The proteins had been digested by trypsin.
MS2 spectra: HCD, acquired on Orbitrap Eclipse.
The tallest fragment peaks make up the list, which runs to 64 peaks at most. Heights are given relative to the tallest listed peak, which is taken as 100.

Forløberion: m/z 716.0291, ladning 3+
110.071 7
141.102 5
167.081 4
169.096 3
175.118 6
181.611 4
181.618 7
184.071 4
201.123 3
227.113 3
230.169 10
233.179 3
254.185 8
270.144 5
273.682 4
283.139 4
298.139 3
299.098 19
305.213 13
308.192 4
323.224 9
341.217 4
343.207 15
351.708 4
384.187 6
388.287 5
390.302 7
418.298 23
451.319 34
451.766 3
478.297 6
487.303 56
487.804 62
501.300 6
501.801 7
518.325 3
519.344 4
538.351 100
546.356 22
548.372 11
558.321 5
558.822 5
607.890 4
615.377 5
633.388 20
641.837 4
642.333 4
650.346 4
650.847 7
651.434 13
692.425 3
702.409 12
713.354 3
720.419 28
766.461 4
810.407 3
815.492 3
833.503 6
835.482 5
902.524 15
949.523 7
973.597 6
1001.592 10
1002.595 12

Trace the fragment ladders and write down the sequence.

A neutral mass of 2145.065 Da follows from the precursor at m/z 716.0291 with charge 3+.

Stepping through the y ions from the C-terminus, beginning from water plus a proton (19.018):
y1 451.319: +432.301 = K(+304.21)
y2 538.351: +87.032 = S
y3 651.434: +113.083 = L/I
y4 766.461: +115.027 = D
Subtract the last y ion from the whole peptide (MH+): 1379.61 = unidentified residues

The b ladder begins at 1.007 (a proton) and is read from the N-terminus:
b1 418.298: +417.291 = L/I with the terminal +304.21
b2 546.356: +128.058 = Q
b3 633.388: +87.032 = S
b4 720.419: +87.031 = S
b5 833.503: +113.084 = L/I

Across the two ladders, b 833.503 to the complement of y 766.461: 547.12 = unidentified residues

From these steps alone: [TMTpro]-LQSSL{547.12}DLSK[TMTpro]. L stands for leucine or isoleucine, which have the same mass.

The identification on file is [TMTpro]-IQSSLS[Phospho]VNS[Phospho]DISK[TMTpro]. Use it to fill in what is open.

S[Phospho]VNS[Phospho] accounts for the 547.12 gap (calc. 547.108).
The whole peptide comes to 2145.062 Da, against 2145.065 measured.

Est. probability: 0.98
Assigned peaks: 201.123 = int. SL, 305.213 = cleaved tag, 390.302 = a1, 418.298 = b1, 451.319 = y1, 538.351 = y2, 546.356 = b2, 615.377 = b3-18, 633.388 = b3, 651.434 = y3, 692.425 = a4, 702.409 = b4-18, 720.419 = b4, 766.461 = y4, 815.492 = b5-18, 833.503 = b5, 835.482 = y5-98, 902.524 = b6-98, 949.523 = y6-98, 1001.592 = b7-98, 1002.595 = b7-98 isotope